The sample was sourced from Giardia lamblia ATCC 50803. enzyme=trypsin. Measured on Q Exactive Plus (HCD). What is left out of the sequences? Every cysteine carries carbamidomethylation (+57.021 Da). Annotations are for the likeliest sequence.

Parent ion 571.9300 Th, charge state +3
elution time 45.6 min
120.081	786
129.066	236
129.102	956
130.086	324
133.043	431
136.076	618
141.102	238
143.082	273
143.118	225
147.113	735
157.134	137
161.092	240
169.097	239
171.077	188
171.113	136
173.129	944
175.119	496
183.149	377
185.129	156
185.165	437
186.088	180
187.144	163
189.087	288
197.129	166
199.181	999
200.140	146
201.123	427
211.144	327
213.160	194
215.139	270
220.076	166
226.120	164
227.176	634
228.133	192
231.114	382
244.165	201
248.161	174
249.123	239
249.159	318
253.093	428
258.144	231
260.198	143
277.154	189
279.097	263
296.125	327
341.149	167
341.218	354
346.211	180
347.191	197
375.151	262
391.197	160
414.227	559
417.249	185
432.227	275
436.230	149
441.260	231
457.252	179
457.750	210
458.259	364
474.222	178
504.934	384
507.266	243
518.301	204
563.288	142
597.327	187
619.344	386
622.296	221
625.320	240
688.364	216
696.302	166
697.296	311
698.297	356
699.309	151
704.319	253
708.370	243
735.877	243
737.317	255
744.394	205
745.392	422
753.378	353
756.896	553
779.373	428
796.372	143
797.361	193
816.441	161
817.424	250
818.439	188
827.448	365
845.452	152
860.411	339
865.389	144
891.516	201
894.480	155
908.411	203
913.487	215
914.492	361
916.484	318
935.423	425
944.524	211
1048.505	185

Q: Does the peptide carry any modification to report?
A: No, there is none to report.

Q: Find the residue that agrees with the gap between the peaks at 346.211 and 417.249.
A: The observed gap, 71.038, agrees with the residue mass of alanine (A), 71.037.

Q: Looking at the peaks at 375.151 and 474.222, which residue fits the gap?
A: The gap is 99.071, which matches valine (V), residue mass 99.068.

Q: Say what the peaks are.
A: y1 at 147.113; y3 at 346.211; y4 at 417.249; y5 at 518.301; y6 at 619.344; y7 at 779.373; y8 at 908.411; b2 at 189.087; b4 at 375.151; b5 at 474.222; b9 at 935.423; y1-H2O at 129.102; y1-NH3 at 130.086; y2-NH3 at 258.144; b2-H2O at 171.077; a2 at 161.092; Imm-F at 120.081; Imm-C(cam) at 133.043

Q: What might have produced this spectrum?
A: STADVFGQECTTAAQK (99%)